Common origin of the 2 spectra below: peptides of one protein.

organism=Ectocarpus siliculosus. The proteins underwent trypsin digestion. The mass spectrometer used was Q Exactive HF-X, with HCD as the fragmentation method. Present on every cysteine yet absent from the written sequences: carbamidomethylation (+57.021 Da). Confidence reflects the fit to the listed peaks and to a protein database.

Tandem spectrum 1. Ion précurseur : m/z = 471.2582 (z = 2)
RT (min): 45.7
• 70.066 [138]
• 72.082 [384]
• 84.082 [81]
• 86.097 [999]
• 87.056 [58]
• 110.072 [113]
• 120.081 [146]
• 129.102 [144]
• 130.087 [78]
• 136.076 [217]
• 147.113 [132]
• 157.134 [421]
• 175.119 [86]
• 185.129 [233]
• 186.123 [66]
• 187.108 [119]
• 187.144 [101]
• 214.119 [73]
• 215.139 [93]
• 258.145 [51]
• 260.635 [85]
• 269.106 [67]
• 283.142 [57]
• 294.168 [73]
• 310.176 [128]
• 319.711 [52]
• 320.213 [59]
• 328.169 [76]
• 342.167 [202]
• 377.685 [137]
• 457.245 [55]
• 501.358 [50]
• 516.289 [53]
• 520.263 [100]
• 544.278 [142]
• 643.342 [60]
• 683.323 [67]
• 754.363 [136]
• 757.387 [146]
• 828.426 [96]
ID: LANVSFYK - 99%
Interpreted peaks:
• 70.066 [138] = unknown
• 72.082 [384] = imm. V
• 84.082 [81] = imm. K-NH3
• 86.097 [999] = imm. L/I
• 87.056 [58] = imm. N
• 110.072 [113] = unknown
• 120.081 [146] = imm. F
• 129.102 [144] = y1-H2O+
• 130.087 [78] = y1-NH3+
• 136.076 [217] = imm. Y
• 147.113 [132] = y1+
• 157.134 [421] = a2+
• 175.119 [86] = unknown
• 185.129 [233] = b2+
• 186.123 [66] = int NV-CO
• 187.108 [119] = int VS
• 187.144 [101] = unknown
• 214.119 [73] = int NV
• 215.139 [93] = unknown
• 258.145 [51] = unknown
• 260.635 [85] = unknown
• 269.106 [67] = unknown
• 283.142 [57] = unknown
• 294.168 [73] = unknown
• 310.176 [128] = y2+
• 319.711 [52] = unknown
• 320.213 [59] = unknown
• 328.169 [76] = unknown
• 342.167 [202] = unknown
• 377.685 [137] = unknown
• 457.245 [55] = y3+
• 501.358 [50] = unknown
• 516.289 [53] = unknown
• 520.263 [100] = unknown
• 544.278 [142] = y4+
• 643.342 [60] = y5+
• 683.323 [67] = unknown
• 754.363 [136] = unknown
• 757.387 [146] = y6+
• 828.426 [96] = y7+

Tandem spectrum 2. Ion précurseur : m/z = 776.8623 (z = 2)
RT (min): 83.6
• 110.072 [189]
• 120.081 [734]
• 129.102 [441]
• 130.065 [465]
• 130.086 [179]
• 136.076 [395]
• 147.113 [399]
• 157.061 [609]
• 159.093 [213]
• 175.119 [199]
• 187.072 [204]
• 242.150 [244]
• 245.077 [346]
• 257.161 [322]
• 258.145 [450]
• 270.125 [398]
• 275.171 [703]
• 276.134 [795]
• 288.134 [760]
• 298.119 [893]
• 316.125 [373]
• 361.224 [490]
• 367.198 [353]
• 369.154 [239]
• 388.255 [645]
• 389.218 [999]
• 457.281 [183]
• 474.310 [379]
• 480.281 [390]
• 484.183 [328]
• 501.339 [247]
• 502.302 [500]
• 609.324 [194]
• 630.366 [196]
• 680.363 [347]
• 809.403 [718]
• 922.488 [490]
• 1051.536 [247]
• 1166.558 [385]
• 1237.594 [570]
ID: EWADEIEAELGYK - 99%
Interpreted peaks:
• 110.072 [189] = unknown
• 120.081 [734] = unknown
• 129.102 [441] = y1-H2O+
• 130.065 [465] = unknown
• 130.086 [179] = y1-NH3+
• 136.076 [395] = imm. Y
• 147.113 [399] = y1+
• 157.061 [609] = unknown
• 159.093 [213] = imm. W
• 175.119 [199] = unknown
• 187.072 [204] = int AD
• 242.150 [244] = unknown
• 245.077 [346] = int DE
• 257.161 [322] = unknown
• 258.145 [450] = unknown
• 270.125 [398] = unknown
• 275.171 [703] = unknown
• 276.134 [795] = unknown
• 288.134 [760] = a2+
• 298.119 [893] = b2-H2O+
• 316.125 [373] = unknown
• 361.224 [490] = unknown
• 367.198 [353] = y3+
• 369.154 [239] = b3-H2O+
• 388.255 [645] = unknown
• 389.218 [999] = unknown
• 457.281 [183] = unknown
• 474.310 [379] = unknown
• 480.281 [390] = y4+
• 484.183 [328] = b4-H2O+
• 501.339 [247] = unknown
• 502.302 [500] = unknown
• 609.324 [194] = y5+
• 630.366 [196] = unknown
• 680.363 [347] = y6+
• 809.403 [718] = y7+
• 922.488 [490] = y8+
• 1051.536 [247] = y9+
• 1166.558 [385] = y10+
• 1237.594 [570] = y11+

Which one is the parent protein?
Ornithine cyclodeaminase (OCD, D8LRH6).

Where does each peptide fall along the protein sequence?
LANVSFYK (125-132), EWADEIEAELGYK (226-238).

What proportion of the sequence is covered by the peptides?
6% of the protein: 21 of 348 residues.